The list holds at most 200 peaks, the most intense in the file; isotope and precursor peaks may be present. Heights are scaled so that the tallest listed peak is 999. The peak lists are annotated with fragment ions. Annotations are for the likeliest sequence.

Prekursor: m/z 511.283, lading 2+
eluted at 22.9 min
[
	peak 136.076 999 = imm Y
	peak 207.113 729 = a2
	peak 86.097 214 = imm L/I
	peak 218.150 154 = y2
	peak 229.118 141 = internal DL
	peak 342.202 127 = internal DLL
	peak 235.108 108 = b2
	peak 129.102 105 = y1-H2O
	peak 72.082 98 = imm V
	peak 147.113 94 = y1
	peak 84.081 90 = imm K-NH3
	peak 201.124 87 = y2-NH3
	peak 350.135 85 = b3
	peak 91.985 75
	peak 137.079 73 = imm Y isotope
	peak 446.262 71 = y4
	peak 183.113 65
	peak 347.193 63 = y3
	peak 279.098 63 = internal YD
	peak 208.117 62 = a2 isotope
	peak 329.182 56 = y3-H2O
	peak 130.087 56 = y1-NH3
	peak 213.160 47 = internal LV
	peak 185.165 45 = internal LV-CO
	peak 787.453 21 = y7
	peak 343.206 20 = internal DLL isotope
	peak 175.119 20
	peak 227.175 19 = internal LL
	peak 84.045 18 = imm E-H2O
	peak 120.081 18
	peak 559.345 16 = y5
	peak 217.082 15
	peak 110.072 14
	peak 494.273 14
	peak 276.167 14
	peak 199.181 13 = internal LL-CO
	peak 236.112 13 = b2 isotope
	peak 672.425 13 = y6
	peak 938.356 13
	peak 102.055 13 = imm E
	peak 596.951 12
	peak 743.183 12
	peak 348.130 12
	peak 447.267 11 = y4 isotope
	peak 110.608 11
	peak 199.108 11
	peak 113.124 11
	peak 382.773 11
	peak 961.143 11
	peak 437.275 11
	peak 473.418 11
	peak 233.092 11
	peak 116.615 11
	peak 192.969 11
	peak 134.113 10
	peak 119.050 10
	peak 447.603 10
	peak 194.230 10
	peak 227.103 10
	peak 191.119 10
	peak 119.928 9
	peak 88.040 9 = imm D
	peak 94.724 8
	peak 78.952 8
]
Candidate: AYDLLVEAK 0.99
Molecular formula: C47H76N10O15 | Calculated mass: 1020.5492 Da | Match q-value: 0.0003 | Measured neutral mass: 1020.551 Da

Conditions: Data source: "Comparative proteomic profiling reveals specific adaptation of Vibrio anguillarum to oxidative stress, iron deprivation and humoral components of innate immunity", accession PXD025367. Species sampled: Vibrio anguillarum. Proteins were cut into peptides with trypsin. The spectra come from Q Exactive, and fragmentation was by HCD.